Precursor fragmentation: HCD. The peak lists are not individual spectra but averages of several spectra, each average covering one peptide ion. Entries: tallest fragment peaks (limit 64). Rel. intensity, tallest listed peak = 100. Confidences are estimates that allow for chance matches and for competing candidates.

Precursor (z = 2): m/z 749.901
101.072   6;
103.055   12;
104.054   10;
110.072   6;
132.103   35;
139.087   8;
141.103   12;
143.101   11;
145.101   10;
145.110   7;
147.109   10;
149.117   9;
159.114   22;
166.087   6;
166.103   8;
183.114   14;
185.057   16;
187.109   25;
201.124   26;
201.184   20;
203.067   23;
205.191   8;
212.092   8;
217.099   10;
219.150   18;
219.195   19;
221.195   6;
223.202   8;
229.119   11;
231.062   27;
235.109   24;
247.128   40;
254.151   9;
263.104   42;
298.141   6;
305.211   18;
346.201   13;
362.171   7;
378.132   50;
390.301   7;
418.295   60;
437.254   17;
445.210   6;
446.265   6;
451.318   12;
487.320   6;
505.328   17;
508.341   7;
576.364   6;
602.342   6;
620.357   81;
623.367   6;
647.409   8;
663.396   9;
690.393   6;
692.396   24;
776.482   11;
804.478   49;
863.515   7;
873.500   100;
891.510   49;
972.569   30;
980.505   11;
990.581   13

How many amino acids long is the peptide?
Residue count: 11.

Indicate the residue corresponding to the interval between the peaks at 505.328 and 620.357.
A difference of 115.029 is observed; it matches aspartate (D), residue mass 115.027.

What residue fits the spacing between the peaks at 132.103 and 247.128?
Measured gap 115.025 versus residue mass 115.027: a match to aspartate (D).

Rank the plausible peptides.
[+304.2054]-LSDALSVFDDL
Conf.: 99%

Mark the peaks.
132.103 (y1) | 159.114 (int SV-28) | 183.114 (int LS-18) | 185.057 (int SD-18) | 187.109 (int SV) | 201.124 (int LS) | 203.067 (int SD) | 229.119 (y2-18) | 231.062 (int DD) | 235.109 (int FD-28) | 247.128 (y2) | 263.104 (int FD) | 305.211 (tag ion) | 362.171 (int VFD) | 378.132 (int FDD) | 390.301 (a1) | 418.295 (b1) | 487.320 (b2-18) | 505.328 (b2) | 602.342 (b3-18) | 620.357 (b3) | 776.482 (a5) | 804.478 (b5) | 863.515 (a6) | 873.500 (b6-18) | 891.510 (b6) | 972.569 (b7-18) | 990.581 (b7)

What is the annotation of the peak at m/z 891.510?
That's b6 at m/z 891.510, in other words the first 6 residues (LSDALS), charge 1+.

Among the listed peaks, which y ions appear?
y1 and y2.

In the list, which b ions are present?
b1, b2, b3, b5, b6 and b7.

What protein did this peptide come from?
DNA repair protein RadA (radA, P24554), residues 450 to 460.